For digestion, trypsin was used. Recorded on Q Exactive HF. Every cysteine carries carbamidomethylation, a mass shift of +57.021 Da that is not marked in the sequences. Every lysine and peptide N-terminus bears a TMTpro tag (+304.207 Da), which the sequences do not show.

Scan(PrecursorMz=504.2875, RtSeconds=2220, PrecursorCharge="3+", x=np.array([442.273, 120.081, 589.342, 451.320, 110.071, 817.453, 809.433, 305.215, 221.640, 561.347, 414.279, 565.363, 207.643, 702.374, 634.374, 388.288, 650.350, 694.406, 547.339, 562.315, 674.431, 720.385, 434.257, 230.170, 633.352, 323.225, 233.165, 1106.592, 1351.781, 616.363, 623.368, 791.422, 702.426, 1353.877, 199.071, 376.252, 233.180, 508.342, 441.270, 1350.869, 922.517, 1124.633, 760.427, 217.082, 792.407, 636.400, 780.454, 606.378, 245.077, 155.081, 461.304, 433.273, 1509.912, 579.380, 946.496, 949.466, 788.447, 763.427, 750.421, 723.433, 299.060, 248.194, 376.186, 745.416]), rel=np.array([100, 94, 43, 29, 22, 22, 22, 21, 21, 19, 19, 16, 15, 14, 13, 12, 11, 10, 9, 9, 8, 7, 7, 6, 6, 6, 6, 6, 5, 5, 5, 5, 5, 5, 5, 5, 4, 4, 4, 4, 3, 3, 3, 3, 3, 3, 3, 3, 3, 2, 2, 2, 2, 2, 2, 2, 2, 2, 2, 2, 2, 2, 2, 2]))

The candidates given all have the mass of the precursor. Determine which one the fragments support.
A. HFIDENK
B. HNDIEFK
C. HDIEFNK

A fits best.

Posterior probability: 99%
Identified fragments:
451.320  y1
565.363  y2
694.406  y3
809.433  y4
922.517  y5
442.273  b1
221.640  b1²⁺
589.342  b2
702.426  b3
817.453  b4
946.496  b5
791.422  y4-H2O
792.407  y4-NH3
414.279  a1
561.347  a2
674.431  a3
217.082  internal-DE-CO
245.077  internal-DE
376.186  internal-FID
110.071  H immonium
120.081  F immonium
305.215  tag ion